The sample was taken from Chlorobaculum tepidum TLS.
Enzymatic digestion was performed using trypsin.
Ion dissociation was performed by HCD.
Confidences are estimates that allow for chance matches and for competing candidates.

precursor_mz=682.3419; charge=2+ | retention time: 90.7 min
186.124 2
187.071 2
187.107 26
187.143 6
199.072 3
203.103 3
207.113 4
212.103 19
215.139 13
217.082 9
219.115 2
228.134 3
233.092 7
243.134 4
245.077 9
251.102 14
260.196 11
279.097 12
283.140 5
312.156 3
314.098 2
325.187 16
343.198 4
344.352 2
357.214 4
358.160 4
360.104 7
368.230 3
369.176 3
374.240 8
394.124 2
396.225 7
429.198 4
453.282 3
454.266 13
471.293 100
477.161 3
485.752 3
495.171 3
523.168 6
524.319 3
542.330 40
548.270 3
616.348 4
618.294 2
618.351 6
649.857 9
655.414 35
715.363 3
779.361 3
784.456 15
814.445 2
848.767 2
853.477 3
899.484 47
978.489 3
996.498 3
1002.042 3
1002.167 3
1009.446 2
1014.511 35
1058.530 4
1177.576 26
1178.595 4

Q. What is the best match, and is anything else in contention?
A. {"SVYDN[Deamidated]EIAPNLK": "99%"}

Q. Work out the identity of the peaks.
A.
471.293 y4
899.484 y8
542.330 y5
655.414 y6
1014.511 y9
187.107 b2
1177.576 y10
212.103 int. PN
325.187 int. PNL
784.456 y7
251.102 int. YD-CO
454.266 y4-NH3
215.139 int. EI-CO
279.097 int. YD
260.196 y2
217.082 int. N[Deamidated]E-CO
245.077 int. N[Deamidated]E
374.240 y3
396.225 int. IAPN
360.104 int. DN[Deamidated]E
523.168 int. YDN[Deamidated]E
283.140 int. APN
357.214 y3-NH3
358.160 int. N[Deamidated]EI
429.198 int. N[Deamidated]EIA
243.134 int. EI
453.282 y4-H2O
996.498 y9-H2O
228.134 int. NL
394.124 int. YDN[Deamidated]

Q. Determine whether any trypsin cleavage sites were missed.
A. There are none.

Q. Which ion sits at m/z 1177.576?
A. You are looking at y10 at m/z 1177.576, which corresponds to the last 10 residues (YDNEIAPNLK), charge 1+.

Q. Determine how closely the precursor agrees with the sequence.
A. A theoretical m/z of 682.3406 puts the error at +1.9 ppm.